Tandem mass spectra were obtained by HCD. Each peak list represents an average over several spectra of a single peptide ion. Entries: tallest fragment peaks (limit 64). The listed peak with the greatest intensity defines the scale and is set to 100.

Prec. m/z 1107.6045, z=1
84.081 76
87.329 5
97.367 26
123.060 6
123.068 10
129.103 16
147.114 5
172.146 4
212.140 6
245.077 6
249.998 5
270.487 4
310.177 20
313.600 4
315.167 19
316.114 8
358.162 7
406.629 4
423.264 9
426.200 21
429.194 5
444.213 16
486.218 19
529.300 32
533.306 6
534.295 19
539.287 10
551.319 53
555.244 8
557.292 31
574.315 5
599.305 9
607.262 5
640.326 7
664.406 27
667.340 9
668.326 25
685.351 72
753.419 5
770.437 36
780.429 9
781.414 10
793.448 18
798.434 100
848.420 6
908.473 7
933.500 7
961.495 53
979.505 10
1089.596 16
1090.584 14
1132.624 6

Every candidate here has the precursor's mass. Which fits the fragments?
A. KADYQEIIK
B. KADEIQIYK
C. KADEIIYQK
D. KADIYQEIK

B fits best. How many b and y ions does each candidate match? 7 for A, 14 for B, 10 for C and 7 for D.

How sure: 99%
Assignments: y1 147.114, y2 310.177, y3 423.264, y4 551.319, y5 664.406, y6 793.448, y7 908.473, y8 979.505, b3 315.167, b4 444.213, b5 557.292, b6 685.351, b7 798.434, b8 961.495, y1-H2O 129.103, y4-H2O 533.306, y4-NH3 534.295, b4-H2O 426.200, b5-H2O 539.287, b6-H2O 667.340, b6-NH3 668.326, b7-H2O 780.429, b7-NH3 781.414, a2 172.146, a5 529.300, a7 770.437, a8 933.500, p-H2O 1089.596, p-NH3 1090.584, DE internal 245.077, ADE internal 316.114, DEI internal 358.162, ADEI internal 429.194, DEIQ internal 486.218, immonium K-NH3 84.081